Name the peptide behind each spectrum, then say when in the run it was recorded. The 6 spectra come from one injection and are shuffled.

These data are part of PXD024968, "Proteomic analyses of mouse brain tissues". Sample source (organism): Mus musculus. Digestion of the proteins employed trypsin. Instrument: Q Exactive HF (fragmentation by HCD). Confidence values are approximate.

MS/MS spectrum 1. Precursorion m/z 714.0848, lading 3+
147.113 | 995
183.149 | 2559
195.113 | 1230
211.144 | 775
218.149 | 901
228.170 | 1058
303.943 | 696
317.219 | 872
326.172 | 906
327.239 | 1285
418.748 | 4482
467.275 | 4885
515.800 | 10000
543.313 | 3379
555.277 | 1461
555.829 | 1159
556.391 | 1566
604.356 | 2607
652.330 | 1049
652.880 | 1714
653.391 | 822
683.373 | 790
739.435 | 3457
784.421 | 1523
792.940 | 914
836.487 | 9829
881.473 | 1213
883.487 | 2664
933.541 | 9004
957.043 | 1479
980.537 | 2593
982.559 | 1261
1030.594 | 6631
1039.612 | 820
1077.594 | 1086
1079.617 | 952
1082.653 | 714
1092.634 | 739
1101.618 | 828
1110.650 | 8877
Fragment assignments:
  147.113 y(1) +K
  218.149 y(2) +A
  317.219 y(3) +V
  543.313 y(5) +PE
  739.435 y(7) +PV
  836.487 y(8) +P
  418.748 y(8)^2
  933.541 y(9) +P
  467.275 y(9)^2
  1030.594 y(10) +P
  515.800 y(10)^2
  792.940 y(15)^2
  957.043 y(18)^2 +VTK
  228.170 b(2) +KV
  327.239 b(3) +V
  1039.612 b(9)
  1110.650 b(10) +A
  555.829 b(10)^2
  604.356 b(11)^2 +P
  652.880 b(12)^2 +P
  784.421 y(15)-NH3^2
  211.144 b(2)-NH3
  1092.634 b(10)-H2O
  1082.653 a(10)
  195.113 int PP
  326.172 int VPE
  555.277 int PKEEA
  652.330 int PKEEAP
Peptide matches:
* KVVTKPKEEAPPPPVPEVAK, very high, 99%
RT: 23.8 min

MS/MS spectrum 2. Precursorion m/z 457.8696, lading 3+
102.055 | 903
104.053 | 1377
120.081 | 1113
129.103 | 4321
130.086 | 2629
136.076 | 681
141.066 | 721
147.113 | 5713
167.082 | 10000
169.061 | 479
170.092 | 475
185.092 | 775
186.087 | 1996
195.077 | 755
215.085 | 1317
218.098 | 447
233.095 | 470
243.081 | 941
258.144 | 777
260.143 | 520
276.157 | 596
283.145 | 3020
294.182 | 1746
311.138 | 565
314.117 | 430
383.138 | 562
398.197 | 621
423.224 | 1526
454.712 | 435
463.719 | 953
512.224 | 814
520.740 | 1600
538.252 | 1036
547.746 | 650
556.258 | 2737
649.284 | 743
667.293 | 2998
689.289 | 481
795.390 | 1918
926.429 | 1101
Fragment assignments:
  147.113 y(1) +K
  276.157 y(2) +E
  423.224 y(3) +F
  538.252 y(4) +D
  667.293 y(5) +E
  795.390 y(6) +K
  398.197 y(6)^2
  926.429 y(7) +M
  463.719 y(7)^2
  520.740 y(8)^2 +N
  556.258 y(9)^2 +A
  129.103 y(1)-H2O
  130.086 y(1)-NH3
  258.144 y(2)-H2O
  649.284 y(5)-H2O
  454.712 y(7)-H2O^2
  512.224 y(8)-NH3^2
  547.746 y(9)-NH3^2
  243.081 b(2)-H2O
  314.117 b(3)-H2O
  102.055 a(1)
  233.095 a(2)
  186.087 int AN
  260.143 int MK
  104.053 imm. M
  120.081 imm. F
Peptide matches:
* EMANMKEDFEK, very high, 99%
RT: 28.3 min

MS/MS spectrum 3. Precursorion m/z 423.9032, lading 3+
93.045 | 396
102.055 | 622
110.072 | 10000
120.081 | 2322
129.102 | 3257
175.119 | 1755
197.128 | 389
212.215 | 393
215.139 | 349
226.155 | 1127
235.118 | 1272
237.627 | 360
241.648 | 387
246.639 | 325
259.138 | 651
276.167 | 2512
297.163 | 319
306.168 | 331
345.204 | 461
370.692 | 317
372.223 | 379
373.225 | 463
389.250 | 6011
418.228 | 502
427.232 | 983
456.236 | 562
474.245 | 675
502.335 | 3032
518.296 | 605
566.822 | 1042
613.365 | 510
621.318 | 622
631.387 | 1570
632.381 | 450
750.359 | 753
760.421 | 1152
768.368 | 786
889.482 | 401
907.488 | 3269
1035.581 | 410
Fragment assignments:
  175.119 y(1) +R
  276.167 y(2) +T
  389.250 y(3) +L
  502.335 y(4) +I
  760.421 y(6) +EE
  907.488 y(7) +F
  1035.581 y(8) +K
  518.296 y(8)^2
  566.822 y(9)^2 +P
  235.118 b(2) +HP
  768.368 b(6)
  259.138 y(2)-NH3
  372.223 y(3)-NH3
  613.365 y(5)-H2O
  889.482 y(7)-H2O
  345.204 b(3)-H2O
  246.639 b(4)-H2O^2
  621.318 b(5)-H2O
  750.359 b(6)-H2O
  418.228 precursor-NH3^3
  197.128 int LT-H2O
  215.139 int LT
  226.155 int PK
  373.225 int PKF
  102.055 imm. E
  110.072 imm. H
  120.081 imm. F
Peptide matches:
* HPKFEEILTR, very high, 99%
RT: 31.6 min

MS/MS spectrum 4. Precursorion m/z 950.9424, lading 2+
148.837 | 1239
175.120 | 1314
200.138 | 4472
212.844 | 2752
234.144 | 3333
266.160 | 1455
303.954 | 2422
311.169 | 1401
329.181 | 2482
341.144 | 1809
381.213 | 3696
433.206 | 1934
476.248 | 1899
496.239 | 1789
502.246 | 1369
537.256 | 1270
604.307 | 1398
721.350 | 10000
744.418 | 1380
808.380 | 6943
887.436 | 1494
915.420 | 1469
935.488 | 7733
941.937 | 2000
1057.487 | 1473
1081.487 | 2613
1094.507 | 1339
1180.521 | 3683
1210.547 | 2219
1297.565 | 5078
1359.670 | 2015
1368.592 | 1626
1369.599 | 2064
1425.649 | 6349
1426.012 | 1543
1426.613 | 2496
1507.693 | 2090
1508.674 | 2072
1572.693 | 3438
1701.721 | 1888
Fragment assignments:
  234.144 y(2) +SK
  381.213 y(3) +F
  496.239 y(4) +D
  721.350 y(6) +PQ
  808.380 y(7) +S
  1081.487 y(9) +C(+57.02)I
  1210.547 y(10) +E
  1297.565 y(11) +S
  1368.592 y(12) +A
  1572.693 y(14) +FG
  1701.721 y(15) +E
  915.420 y(16)^2 +K
  200.138 b(2) +AK
  329.181 b(3) +E
  476.248 b(4) +F
  604.307 b(6) +GA
  1180.521 b(11)
  311.169 b(3)-H2O
  941.937 precursor-H2O^2
  341.144 int PQD
  1369.599 y(12) 13C
Peptide matches:
* AKEFGASEC(+57.02)ISPQDFSK, very high, 99%
RT: 43.1 min

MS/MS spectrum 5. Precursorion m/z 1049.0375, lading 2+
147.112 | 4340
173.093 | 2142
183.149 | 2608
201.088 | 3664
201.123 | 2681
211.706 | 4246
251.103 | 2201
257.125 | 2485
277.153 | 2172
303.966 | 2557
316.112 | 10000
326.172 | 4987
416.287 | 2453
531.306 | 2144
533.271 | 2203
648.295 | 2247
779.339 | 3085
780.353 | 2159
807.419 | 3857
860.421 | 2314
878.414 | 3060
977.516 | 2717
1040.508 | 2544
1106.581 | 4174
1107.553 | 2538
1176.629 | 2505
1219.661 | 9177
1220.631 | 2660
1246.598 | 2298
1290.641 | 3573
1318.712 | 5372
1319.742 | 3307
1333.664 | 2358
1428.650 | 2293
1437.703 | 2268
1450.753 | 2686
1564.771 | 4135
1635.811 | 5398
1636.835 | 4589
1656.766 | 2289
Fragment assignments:
  147.112 y(1) +K
  416.287 y(4) +LGV
  531.306 y(5) +D
  807.419 y(7) +FE
  977.516 y(9) +AV
  1106.581 y(10) +E
  1219.661 y(11) +I
  1318.712 y(12) +V
  1564.771 y(14) +DM
  1635.811 y(15) +A
  533.271 b(5)
  648.295 b(6) +D
  779.339 b(7) +M
  878.414 b(8) +V
  1290.641 b(12)
  1437.703 b(13) +F
  1040.508 precursor-NH3^2
  173.093 int EA-CO
  201.088 int EA
Peptide matches:
* GFEKADMVIEAVFEDLGVK, high, 90%
RT: 88.9 min

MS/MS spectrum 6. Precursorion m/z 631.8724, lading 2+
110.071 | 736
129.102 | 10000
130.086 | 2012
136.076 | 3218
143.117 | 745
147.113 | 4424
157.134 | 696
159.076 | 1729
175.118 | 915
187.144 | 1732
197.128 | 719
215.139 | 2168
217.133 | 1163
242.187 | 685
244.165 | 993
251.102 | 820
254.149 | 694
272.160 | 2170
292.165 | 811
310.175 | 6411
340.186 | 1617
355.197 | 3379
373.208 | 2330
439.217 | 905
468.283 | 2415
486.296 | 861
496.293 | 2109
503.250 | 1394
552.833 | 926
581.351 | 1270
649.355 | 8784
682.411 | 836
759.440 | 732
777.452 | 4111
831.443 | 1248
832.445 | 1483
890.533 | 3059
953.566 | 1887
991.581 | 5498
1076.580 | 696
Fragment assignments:
  147.113 y(1) +K
  310.175 y(2) +Y
  439.217 y(3) +E
  649.355 y(5) +PL
  777.452 y(6) +K
  890.533 y(7) +L
  991.581 y(8) +T
  496.293 y(8)^2
  552.833 y(9)^2 +I
  581.351 y(10)^2 +G
  159.076 b(2) +TG
  272.160 b(3) +I
  373.208 b(4) +T
  486.296 b(5) +L
  953.566 b(9)
  129.102 y(1)-H2O
  130.086 y(1)-NH3
  292.165 y(2)-H2O
  759.440 y(6)-H2O
  254.149 b(3)-H2O
  355.197 b(4)-H2O
  468.283 b(5)-H2O
  244.165 a(3)
  187.144 int IT-CO
  197.128 int IT-H2O
  215.139 int IT
  242.187 int LK
  340.186 int PLE
  503.250 int PLEY
  136.076 imm. Y
Peptide matches:
* TGITLKPLEYK, very high, 99%
RT: 43.1 min